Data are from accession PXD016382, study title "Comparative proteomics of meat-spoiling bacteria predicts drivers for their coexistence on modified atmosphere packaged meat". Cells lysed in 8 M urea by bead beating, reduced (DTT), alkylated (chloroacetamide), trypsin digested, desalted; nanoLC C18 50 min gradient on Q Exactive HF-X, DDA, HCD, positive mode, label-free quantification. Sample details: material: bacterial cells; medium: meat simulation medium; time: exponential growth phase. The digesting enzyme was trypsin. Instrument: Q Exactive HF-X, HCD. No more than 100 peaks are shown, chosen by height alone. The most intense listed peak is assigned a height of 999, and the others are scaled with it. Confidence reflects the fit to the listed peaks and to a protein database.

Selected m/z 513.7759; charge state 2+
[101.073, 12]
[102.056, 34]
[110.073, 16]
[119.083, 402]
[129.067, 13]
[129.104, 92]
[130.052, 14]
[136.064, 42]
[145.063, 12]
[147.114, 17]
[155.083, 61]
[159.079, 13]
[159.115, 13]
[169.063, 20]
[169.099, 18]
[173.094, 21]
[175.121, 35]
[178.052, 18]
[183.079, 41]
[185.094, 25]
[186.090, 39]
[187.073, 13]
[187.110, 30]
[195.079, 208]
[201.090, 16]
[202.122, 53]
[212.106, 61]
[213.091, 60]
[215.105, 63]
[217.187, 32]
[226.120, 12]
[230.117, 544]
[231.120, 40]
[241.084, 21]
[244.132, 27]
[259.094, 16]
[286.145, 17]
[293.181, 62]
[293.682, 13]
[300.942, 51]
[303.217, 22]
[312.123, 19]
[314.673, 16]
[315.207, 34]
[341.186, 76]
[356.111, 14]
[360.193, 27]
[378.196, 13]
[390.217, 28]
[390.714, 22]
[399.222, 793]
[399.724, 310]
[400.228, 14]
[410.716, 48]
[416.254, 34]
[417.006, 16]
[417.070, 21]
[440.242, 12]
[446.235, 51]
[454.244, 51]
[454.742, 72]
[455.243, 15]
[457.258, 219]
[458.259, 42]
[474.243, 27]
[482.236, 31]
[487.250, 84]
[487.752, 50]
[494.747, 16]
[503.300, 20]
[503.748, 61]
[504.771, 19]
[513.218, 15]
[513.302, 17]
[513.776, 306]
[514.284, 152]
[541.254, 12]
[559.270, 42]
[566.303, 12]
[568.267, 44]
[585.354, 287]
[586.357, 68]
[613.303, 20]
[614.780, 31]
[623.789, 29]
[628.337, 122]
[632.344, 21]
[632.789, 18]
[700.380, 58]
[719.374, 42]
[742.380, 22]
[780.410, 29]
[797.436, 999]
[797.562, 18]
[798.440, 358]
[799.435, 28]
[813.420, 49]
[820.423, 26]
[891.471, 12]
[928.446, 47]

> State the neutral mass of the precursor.
In daltons, 1025.537, from (m/z − 1.00728) × 2.

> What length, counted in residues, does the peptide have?
9 residues.

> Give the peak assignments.
m/z 175.121: y1
m/z 457.258: y4
m/z 585.354: y5
m/z 293.181: y5^2+
m/z 700.380: y6
m/z 797.436: y7
m/z 399.222: y7^2+
m/z 230.117: b2
m/z 780.410: y7-NH3
m/z 390.217: y7-H2O^2+
m/z 454.244: y8-H2O^2+
m/z 454.742: y8-NH3^2+
m/z 212.106: b2-H2O
m/z 213.091: b2-NH3
m/z 202.122: a2
m/z 504.771: precursor-H2O^2+
m/z 513.776: precursor^2+
m/z 186.090: internal QG
m/z 226.120: internal QP
m/z 244.132: internal DK
m/z 341.186: internal PDK
m/z 566.303: internal PDKPQ
m/z 101.073: imm(Q)
m/z 231.120: b2 isotope
m/z 293.682: y5^2+ isotope
m/z 399.724: y7^2+ isotope
m/z 400.228: y7^2+ 2nd isotope
m/z 455.243: y8-NH3^2+ isotope
m/z 458.259: y4 isotope
m/z 586.357: y5 isotope
m/z 798.440: y7 isotope

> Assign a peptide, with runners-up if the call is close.
TQPDKPQGR, 0.99

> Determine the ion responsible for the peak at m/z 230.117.
m/z 230.117, ion b2, the first 2 residues (TQ), charge 1+.